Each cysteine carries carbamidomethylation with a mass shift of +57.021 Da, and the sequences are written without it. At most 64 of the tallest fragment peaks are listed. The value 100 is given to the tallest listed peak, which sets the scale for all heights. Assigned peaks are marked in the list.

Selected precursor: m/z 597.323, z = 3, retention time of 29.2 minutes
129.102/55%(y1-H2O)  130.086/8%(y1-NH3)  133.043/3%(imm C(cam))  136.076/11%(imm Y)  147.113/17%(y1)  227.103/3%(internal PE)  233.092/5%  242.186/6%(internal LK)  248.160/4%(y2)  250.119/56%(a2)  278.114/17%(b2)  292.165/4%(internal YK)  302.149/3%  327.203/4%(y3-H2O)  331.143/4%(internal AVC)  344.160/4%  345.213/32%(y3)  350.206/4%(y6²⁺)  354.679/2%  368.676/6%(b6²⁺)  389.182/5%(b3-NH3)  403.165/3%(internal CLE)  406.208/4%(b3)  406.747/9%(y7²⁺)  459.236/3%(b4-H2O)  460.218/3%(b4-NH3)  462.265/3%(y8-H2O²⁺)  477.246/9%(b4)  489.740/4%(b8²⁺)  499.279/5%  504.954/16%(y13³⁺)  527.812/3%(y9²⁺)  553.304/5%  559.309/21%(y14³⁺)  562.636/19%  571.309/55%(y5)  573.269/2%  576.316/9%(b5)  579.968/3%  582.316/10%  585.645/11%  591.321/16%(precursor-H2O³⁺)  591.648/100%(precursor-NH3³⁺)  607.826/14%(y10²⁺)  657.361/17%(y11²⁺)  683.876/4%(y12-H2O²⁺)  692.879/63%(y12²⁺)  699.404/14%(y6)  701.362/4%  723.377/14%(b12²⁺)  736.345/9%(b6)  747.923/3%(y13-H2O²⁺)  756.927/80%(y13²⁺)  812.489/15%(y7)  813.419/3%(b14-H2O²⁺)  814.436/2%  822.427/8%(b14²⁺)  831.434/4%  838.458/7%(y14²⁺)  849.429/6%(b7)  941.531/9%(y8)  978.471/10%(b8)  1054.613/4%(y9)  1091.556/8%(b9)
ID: NYKAVCLELKPEPTK 99%
Modifications: only the fixed ones
Chemical formula: C80H132N20O24S
Cleavages seen: 13 of 14
Order taken from the database: P11-E12

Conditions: Experimental condition: run type: standard. Fragmentation | HCD. Sample: chemically synthesised peptides.